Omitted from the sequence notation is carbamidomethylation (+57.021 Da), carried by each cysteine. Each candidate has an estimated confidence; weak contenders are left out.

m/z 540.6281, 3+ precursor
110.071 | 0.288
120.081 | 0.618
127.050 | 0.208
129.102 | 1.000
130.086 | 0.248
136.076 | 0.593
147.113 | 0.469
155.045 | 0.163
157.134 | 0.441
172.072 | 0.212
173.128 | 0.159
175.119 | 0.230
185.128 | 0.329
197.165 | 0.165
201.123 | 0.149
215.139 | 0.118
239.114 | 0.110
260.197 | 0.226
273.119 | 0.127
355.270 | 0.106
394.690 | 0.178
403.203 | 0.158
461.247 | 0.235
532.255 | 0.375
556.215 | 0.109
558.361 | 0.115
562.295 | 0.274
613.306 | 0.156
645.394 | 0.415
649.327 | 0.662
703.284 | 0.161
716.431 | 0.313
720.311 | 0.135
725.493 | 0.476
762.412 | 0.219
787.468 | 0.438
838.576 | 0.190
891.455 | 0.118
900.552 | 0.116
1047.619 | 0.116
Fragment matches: y1 (147.113); y2 (260.197); y5 (558.361); y6 (645.394); y7 (716.431); y8 (787.468); y9 (900.552); y10 (1047.619); b2 (172.072); b6 (720.311); y1-H2O (129.102); y1-NH3 (130.086); y3-H2O (355.270); b2-NH3 (155.045); b5-NH3 (556.215); b6-NH3 (703.284); internal IA-CO (157.134); internal IA (185.128); internal TH (239.114); internal ASN (273.119); imm H (110.071); imm F (120.081); imm Y (136.076)
Peptide matches:
* GNYTHFIAASNAIIK, probability 90%
Modified residues: none | Precursor error: +9.7 ppm | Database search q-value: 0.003 | From protein: Cytosol nonspecific dipeptidase (pepD, A0AA86AMC5) | Organism: Sulfurospirillum multivorans | Neutral mass: 1618.862 Da | Stretches of unproven order: G1-N2, Y3-H5, N11-I13

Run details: Species in the dataset: Sulfurospirillum multivorans and Sulfurospirillum cavolei NBRC 109482. The digestion used trypsin. Fragmentation by HCD; spectra measured on Orbitrap Fusion.